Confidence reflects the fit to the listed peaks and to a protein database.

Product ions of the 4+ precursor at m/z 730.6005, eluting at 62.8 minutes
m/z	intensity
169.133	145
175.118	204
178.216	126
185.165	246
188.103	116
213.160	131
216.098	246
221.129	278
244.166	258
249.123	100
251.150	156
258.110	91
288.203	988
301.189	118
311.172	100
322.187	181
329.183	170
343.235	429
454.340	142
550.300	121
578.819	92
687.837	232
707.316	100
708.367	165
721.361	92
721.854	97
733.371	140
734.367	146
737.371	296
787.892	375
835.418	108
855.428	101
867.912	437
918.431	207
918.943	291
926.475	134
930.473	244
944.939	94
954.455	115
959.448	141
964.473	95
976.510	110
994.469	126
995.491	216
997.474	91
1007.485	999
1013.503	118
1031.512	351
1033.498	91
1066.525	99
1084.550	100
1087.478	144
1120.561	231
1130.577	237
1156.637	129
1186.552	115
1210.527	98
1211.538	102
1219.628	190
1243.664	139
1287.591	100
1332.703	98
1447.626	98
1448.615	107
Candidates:
- LVEAHGTFASATC(+57.02)TVC(+57.02)QRPFPGEDIR - secure
Modified residues: carbamidomethylation on C13 and carbamidomethylation on C16 | Precursor mass error: -2.6 ppm | Intensity explained: 38% | Bonds covered: 14 of 25 | From protein: NAD-dependent protein deacetylase sirtuin-3, mitochondrial (SIRT3, Q9NTG7) | Precursor neutral mass: 2918.373 Da
Annotation: y2 288.203, y14(2+) 867.912, y13(2+) 787.892, y12(2+) 737.371, a2 185.165, y8 930.473, y11(2+) 687.837, b10-H2O 995.491, y15(2+) 918.431, y1 175.118, b7 708.367, b9 926.475, b2 213.160, b5 550.300, b10 1013.503, b8 855.428, b11 1084.550, b11-H2O 1066.525, y16-H2O(2+) 944.939, y17(2+) 997.474

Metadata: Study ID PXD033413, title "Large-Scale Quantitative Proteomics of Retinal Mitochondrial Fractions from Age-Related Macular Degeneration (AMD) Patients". Biological source: Homo sapiens. Sample details: material: retinal pigment epithelium, organelle-enriched fraction; clinical group: no AMD (Minnesota Grading System stage 1). The proteins underwent trypsin digestion. Acquisition was done on Orbitrap Fusion Lumos.